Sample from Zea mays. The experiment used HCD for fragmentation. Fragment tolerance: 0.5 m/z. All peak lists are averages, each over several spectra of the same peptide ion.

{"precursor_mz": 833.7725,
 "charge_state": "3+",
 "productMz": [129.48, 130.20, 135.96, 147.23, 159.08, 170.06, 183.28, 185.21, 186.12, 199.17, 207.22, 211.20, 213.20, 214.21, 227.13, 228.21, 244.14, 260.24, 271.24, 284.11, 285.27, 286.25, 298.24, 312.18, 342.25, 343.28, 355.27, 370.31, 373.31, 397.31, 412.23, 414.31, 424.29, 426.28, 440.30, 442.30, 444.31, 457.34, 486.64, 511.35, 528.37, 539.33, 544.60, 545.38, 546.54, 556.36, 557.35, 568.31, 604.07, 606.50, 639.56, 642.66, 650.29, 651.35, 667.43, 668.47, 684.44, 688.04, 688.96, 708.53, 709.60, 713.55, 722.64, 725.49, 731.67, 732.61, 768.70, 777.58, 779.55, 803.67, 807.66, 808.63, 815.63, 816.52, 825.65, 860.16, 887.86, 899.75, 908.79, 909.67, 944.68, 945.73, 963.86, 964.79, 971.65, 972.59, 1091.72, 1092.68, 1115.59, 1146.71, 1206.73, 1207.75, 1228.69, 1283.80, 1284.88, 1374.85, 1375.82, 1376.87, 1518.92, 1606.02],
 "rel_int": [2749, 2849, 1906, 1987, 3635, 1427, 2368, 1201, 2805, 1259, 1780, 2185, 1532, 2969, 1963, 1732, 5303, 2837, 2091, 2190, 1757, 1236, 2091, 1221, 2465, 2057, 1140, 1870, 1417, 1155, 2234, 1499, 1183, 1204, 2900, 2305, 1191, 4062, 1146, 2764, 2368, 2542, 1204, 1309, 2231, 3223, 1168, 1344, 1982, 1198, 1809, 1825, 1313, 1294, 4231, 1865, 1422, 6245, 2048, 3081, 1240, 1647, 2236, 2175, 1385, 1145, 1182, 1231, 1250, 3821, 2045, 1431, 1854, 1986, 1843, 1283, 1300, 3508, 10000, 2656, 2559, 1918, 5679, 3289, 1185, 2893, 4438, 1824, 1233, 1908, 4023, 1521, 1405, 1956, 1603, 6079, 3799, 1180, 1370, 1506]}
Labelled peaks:
* 130.20 = y1-NH3
* 147.23 = y1
* 159.08 = imm(W)
* 244.14 = b2
* 260.24 = y2
* 373.31 = y3
* 440.30 = b4-NH3
* 444.31 = y4
* 457.34 = b4
* 528.37 = y5-NH3 or a5
* 539.33 = b5-NH3
* 545.38 = y5
* 546.54 = y9 2+
* 556.36 = b5
* 557.35 = b5 iso1
* 604.07 = y10 2+
* 639.56 = y11 2+
* 667.43 = b6-NH3
* 668.47 = b6-NH3 iso1
* 684.44 = b6
* 688.04 = y12 2+
* 708.53 = y6
* 709.60 = y6 iso1
* 731.67 = y13 2+
* 803.67 = y15 2+
* 807.66 = y7
* 860.16 = y16 2+
* 899.75 = y17-H2O 2+
* 908.79 = y17 2+
* 944.68 = y8
* 945.73 = y8 iso1
* 972.59 = y18 2+
* 1091.72 = y9
* 1092.68 = y9 iso1
* 1206.73 = y10
* 1207.75 = y10 iso1
* 1374.85 = y12
* 1375.82 = y12 iso1
* 1518.92 = y14
* 1606.02 = y15
Suggested sequence: WGVNVQPLSGSPAN(+0.98)FHVYTALLK
Confidence in the match: secure
Share of listed intensity explained: 51%
Bond coverage: 20 of 22
Order taken from the database: W1-G2, V3-N4